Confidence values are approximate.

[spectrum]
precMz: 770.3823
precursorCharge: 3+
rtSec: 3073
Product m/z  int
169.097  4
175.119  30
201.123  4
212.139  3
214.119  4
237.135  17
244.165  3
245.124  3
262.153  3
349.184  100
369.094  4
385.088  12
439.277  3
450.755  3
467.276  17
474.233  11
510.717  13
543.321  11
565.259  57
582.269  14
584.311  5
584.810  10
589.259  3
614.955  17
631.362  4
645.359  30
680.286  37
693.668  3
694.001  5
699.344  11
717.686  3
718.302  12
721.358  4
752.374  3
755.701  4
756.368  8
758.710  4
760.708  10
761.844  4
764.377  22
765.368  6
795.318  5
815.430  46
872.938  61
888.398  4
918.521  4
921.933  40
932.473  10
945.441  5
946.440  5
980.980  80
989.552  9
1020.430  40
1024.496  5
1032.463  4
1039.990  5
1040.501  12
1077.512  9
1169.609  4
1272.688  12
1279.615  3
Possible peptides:
- AAAPRPPVSAASGRPQDDTDSSR (0.99)
Mods: none
Precursor error: +4.1 ppm
Cleavages seen: 11 of 22
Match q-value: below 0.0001
Protein match: WAS/WASL-interacting protein family member 2 (WIPF2, G7NI88)
Protein positions: 120-142
Precursor neutral mass: 2308.125 Da
Residues whose order the peaks leave open: P4-R5, P6-A10, S12-R14, P15-Q16, T19-D20
Peak identities: {"169.097": "int(AP)", "175.119": "y1", "214.119": "b3", "245.124": "y2-NH3", "262.153": "y2", "349.184": "y3", "439.277": "a5", "450.755": "b10-H2O²⁺", "467.276": "b5", "510.717": "y9²⁺", "565.259": "y5", "645.359": "b14²⁺", "680.286": "y6", "699.344": "y20³⁺", "764.377": "precursor-H2O³⁺", "795.318": "y7", "815.430": "b17²⁺", "872.938": "b18²⁺", "918.521": "b10", "921.933": "y18²⁺", "980.980": "b20²⁺", "989.552": "b11", "1020.430": "y9", "1024.496": "b21²⁺", "1039.990": "y20-NH3²⁺", "1040.501": "y20-NH3²⁺ iso1", "1272.688": "b14-NH3"}

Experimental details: Organisms in this study: Macaca mulatta and Rattus norvegicus. The protein sample was treated with trypsin for digestion. MS instrument: Q Exactive.